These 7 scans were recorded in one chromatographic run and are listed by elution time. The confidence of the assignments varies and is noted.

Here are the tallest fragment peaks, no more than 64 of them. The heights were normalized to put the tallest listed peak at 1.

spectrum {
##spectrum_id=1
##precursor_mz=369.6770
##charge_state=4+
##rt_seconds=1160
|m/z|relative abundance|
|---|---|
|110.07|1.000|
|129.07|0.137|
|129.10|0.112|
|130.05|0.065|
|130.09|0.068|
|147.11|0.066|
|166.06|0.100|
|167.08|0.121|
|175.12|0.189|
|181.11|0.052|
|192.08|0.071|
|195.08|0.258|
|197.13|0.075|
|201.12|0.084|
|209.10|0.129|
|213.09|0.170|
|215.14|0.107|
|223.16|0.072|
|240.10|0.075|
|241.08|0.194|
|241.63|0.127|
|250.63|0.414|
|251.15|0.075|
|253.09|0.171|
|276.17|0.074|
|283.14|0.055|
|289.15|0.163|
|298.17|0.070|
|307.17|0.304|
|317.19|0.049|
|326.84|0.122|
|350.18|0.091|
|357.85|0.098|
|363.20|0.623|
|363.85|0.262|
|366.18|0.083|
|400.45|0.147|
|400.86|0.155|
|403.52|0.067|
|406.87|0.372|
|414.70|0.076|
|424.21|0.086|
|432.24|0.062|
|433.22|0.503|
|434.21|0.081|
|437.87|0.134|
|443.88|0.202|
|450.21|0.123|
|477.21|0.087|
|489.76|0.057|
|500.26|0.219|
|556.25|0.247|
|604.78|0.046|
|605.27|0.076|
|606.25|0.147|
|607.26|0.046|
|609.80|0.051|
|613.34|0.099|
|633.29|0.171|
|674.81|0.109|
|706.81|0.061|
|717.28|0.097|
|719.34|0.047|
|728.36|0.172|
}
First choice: EEQE[Dehydrated]LHDIHSTR [unlikely] / EE[Dehydrated]QELHDIHSTR [unlikely] / E[Dehydrated]EQELHDIHSTR [unlikely]
The fragments leave the site open.
Annotated peaks, assuming the first: immonium H 110.07, y1 175.12, internal LH-28 223.16, internal QE[Dehydrated] 240.10, b2-18 241.08, y4-18^2 241.63, y4^2 250.63, internal LH 251.15, internal HD 253.09, y2 276.17, y7^3 289.15, y5-18^2 298.17, y5^2 307.17, y8^3 326.84, y3 363.20, y9^3 363.85, internal LHD 366.18, y7-18^2 424.21, y7^2 433.22, internal E[Dehydrated]LHD 477.21, y8^2 489.76, y4 500.26, y5 613.34, y6 728.36

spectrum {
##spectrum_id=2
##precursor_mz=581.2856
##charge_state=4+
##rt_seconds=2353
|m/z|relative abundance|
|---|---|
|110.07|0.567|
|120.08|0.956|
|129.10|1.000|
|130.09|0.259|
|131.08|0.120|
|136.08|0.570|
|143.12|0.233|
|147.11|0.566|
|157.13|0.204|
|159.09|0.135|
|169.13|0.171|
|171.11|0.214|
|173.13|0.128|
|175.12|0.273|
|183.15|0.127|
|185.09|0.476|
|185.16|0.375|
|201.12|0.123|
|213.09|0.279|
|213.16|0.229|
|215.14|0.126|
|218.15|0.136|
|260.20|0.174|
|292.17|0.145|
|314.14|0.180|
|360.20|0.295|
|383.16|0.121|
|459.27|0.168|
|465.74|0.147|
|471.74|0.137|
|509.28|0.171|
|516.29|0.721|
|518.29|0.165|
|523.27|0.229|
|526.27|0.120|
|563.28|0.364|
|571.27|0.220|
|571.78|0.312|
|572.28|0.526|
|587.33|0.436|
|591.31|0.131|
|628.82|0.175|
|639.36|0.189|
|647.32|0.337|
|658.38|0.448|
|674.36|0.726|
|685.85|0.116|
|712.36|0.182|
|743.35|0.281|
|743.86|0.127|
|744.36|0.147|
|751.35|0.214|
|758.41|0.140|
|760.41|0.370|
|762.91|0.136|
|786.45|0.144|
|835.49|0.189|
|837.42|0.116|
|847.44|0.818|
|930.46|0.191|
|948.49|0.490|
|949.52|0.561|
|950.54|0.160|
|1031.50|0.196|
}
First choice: not identified

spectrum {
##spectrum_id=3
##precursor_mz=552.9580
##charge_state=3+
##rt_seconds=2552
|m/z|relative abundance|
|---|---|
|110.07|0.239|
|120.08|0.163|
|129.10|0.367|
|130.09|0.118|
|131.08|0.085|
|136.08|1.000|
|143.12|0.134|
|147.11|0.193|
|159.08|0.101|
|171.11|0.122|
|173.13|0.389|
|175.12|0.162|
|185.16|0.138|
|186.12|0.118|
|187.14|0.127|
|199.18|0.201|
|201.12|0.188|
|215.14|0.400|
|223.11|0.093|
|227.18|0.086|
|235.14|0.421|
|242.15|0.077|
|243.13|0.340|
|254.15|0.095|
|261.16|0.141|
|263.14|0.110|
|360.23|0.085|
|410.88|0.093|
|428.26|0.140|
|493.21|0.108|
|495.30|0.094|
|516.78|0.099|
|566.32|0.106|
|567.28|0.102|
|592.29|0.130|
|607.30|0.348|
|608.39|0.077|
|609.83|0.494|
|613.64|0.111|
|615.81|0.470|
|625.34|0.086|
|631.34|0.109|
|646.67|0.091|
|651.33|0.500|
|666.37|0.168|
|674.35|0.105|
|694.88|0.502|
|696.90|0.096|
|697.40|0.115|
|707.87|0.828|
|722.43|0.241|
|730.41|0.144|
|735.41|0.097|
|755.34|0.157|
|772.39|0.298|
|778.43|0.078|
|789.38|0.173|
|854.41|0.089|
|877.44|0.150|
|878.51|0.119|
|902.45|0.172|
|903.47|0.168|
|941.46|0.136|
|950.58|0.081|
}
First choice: LEIAPPFRPRPC[Trioxidation]GR [unlikely]
Annotated peaks: immonium F 120.08, y1 175.12, a2 215.14, b2 243.13, y9^2 567.28, y10-17^2 607.30, y10^2 615.81, y11^2 651.33, y12^2 707.87, y13^2 772.39

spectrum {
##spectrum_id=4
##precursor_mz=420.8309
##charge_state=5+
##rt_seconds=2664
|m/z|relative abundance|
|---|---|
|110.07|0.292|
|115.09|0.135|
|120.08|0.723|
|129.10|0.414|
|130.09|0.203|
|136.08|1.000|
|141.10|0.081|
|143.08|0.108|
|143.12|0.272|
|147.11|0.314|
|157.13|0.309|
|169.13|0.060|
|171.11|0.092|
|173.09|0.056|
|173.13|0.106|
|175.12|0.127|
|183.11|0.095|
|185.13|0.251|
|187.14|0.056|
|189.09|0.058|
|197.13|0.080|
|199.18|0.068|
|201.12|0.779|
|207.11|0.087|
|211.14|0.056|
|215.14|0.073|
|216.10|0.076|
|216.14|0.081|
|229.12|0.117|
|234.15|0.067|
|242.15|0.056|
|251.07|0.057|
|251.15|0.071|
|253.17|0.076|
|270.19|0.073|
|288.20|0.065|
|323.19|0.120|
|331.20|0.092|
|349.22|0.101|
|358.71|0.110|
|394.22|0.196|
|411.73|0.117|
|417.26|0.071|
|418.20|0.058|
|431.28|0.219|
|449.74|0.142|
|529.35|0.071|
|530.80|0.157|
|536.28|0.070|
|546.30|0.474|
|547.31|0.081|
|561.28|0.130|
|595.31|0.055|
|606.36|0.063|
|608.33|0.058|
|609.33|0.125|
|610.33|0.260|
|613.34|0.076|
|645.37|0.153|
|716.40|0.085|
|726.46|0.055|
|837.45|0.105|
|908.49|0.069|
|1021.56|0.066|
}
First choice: LASTLVHLGEYQAAVDGARK isolated at M+1 [probable]
Elemental formula: C92H151N27O29 | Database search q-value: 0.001
Annotated peaks: immonium H 110.07, internal AA-28 115.09, y1-18 129.10, y1-17 130.09, immonium Y 136.08, internal AA 143.08, internal LG-28 143.12, y1 147.11, a2 157.13, internal LG 171.11, b2 185.13, internal TL-28 187.14, internal ST 189.09, internal TL-18 197.13, internal TL 215.14, y4^2 216.14, internal AAV 242.15, internal HL 251.15, y6^2 323.19, y7^2 358.71, y8^2 394.22, y4 431.28, y9-17^2 449.74, y5 546.30, y6 645.37, y7 716.40, b10 1021.56

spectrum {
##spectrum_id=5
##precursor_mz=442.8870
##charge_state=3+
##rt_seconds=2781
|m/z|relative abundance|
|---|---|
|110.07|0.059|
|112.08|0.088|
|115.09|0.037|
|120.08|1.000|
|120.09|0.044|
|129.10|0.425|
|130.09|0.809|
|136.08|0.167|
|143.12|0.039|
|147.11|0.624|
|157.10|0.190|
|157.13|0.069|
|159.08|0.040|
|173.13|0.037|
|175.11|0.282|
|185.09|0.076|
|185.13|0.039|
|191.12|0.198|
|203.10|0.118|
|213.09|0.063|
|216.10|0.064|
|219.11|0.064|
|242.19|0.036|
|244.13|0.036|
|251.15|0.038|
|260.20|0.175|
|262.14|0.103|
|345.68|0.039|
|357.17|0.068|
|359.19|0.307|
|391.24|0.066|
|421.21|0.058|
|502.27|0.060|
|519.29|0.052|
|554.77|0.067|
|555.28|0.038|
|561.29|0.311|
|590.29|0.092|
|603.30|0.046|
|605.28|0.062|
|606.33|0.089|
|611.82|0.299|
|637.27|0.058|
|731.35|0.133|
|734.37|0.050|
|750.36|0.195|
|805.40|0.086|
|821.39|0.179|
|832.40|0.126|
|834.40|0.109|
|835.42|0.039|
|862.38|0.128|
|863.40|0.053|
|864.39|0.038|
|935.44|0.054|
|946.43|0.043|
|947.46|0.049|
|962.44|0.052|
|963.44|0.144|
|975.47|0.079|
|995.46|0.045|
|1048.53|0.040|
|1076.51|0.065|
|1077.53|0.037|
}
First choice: FAIYRW[Oxidation]DPDK [likely]
Annotated peaks: immonium F 120.08, y1-18 129.10, y1-17 130.09, immonium Y 136.08, y1 147.11, internal AI-28 157.13, internal DP-28 185.09, internal AI 185.13, a2 191.12, internal DP 213.09, b2 219.11, y2-18 244.13, y2 262.14, y3 359.19, y8^2 554.77, y9^2 590.29, internal YRW[Oxidation]D 637.27, y6 832.40, b6-18 835.42, y7 995.46

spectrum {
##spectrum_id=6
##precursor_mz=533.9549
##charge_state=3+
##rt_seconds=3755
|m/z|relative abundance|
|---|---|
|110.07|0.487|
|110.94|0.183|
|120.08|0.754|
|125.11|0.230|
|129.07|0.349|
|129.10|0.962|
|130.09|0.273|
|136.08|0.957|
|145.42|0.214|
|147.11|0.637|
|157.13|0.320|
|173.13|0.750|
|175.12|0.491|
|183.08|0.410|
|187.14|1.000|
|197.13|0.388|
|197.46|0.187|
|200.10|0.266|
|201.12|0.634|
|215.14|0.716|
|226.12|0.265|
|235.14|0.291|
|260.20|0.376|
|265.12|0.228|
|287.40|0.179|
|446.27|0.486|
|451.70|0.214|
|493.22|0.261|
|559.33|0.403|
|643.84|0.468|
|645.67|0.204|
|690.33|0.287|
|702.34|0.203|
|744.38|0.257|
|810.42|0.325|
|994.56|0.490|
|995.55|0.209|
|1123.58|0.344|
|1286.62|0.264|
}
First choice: ITVYEALNHPW[Oxidation]LK [possible] / ITVYEALNHP[Oxidation]WLK [unlikely]
The fragments leave the site open.
Annotated peaks, assuming the first: immonium H 110.07, y1-18 129.10, y1-17 130.09, immonium Y 136.08, y1 147.11, internal TV-28 173.13, a2 187.14, b2-18 197.13, internal TV 201.12, b2 215.14, y2 260.20, y4 559.33, y10^2 643.84, y6 810.42, y8 994.56, y9 1123.58

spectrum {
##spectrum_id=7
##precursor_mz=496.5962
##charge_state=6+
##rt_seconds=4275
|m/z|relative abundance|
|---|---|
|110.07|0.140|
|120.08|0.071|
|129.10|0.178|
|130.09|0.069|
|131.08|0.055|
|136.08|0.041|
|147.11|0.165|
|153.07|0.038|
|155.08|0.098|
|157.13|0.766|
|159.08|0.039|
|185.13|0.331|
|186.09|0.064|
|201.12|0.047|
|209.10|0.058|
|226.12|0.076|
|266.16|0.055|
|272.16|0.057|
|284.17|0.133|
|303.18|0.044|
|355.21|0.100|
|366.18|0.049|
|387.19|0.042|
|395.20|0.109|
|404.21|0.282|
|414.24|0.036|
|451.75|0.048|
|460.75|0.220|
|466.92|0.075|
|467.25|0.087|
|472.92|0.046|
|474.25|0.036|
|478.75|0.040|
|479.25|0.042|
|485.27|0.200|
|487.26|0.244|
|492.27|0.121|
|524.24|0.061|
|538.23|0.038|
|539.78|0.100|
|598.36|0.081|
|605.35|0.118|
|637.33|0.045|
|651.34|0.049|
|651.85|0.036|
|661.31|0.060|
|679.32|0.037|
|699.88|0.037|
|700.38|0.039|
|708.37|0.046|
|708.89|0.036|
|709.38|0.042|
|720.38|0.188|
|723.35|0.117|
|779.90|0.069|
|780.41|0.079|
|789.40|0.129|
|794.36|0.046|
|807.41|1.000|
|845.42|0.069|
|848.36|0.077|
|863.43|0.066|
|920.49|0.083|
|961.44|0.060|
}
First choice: KVADALAN[Ammonia-loss]AAGHLDDLPGALSALSDLHAHK [unlikely]
Annotated peaks: immonium H 110.07, y1-18 129.10, y1-17 130.09, internal SA-28 131.08, y1 147.11, internal PG 155.08, internal AL-28 157.13, internal SA 159.08, internal AL 185.13, internal LS 201.12, internal HA 209.10, internal PGA 226.12, y2-18 266.16, internal ALS 272.16, y2 284.17, y5^2 303.18, y3 355.21, internal HLD 366.18, internal ALSD 387.19, y7-18^2 395.20, y7^2 404.21, b4 414.24, y8-18^2 451.75, y8^2 460.75, b5-18 467.25, y14^3 472.92, b11-18^2 474.25, b5 485.27, y9-18^2 487.26, y4 492.27, y10^2 539.78, b6 598.36, y5 605.35, y13-18^2 651.34, y13-17^2 651.85, y14-18^2 699.88, y14-17^2 700.38, y14^2 708.89, y6 720.38, b15^2 723.35, b16^2 779.90, b16^2 isotope 780.41, y7-18 789.40, y7 807.41, y8 920.49

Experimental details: The study covers Homo sapiens and Mus musculus. The study asks what sacsin, the protein lost in the neurodegenerative ataxia ARSACS, does in neurons. Endogenous sacsin was immunoprecipitated from SH-SY5Y cells differentiated into neurons, with SACS knockout cells as the negative control, to find its interactors. Label-free proteomics compared cerebella of 5-month-old Sacs knockout and wild-type mice (3 each, each injected twice). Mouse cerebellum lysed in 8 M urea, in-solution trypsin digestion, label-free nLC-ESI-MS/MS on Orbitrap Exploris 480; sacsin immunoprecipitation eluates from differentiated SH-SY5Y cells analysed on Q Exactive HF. The protein sample was treated with trypsin for digestion. Fragmented using HCD.